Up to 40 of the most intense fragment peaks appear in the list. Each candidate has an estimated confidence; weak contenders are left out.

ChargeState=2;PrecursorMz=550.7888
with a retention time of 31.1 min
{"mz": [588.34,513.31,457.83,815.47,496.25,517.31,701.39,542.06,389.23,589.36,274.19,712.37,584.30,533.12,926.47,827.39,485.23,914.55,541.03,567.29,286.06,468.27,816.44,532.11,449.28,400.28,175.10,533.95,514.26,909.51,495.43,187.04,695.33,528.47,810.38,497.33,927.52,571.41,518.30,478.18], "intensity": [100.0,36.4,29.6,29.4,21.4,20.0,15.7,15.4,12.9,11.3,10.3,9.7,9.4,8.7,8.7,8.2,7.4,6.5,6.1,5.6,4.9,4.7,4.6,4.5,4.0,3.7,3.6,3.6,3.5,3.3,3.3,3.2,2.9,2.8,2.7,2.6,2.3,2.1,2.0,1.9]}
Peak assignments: {"175.10": "y1+", "274.19": "y2+", "389.23": "y3+", "517.31": "y4+", "588.34": "y5+", "701.39": "y6+", "815.47": "y7+", "914.55": "y8+", "457.83": "y8++", "187.04": "b2+", "286.06": "b3+", "400.28": "b4+", "513.31": "b5+", "584.30": "b6+", "712.37": "b7+", "827.39": "b8+", "926.47": "b9+", "496.25": "b5-NH3+", "567.29": "b6-NH3+", "695.33": "b7-NH3+", "810.38": "b8-NH3+", "909.51": "b9-NH3+", "485.23": "a5+", "542.06": "prec-H2O++", "497.33": "b5-NH3+ M+1", "514.26": "b5+ M+1", "518.30": "y4+ M+1", "589.36": "y5+ M+1", "816.44": "y7+ M+1", "927.52": "b9+ M+1"}
Peptide call: GEVNIAQDVR [0.99]
Modified residues: none
Chemical formula: C45H77N15O17
Calculated monoisotopic mass: 1099.5622 Da
Precursor error: +0.8 ppm
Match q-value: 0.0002

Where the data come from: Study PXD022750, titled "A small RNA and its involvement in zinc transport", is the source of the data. Sampled organism(s): Haloferax volcanii. Sample conditions: strain: H66; genotype: wild type; material: cells; extract: cytosolic fraction; medium: Hv-Ca medium with uracil; time: exponential phase (OD650 0.6-0.74). Proteins were cut into peptides with trypsin. The spectra come from LTQ Orbitrap Velos, and fragmentation was by CID. The fragment scans are low resolution (about ±0.5 m/z).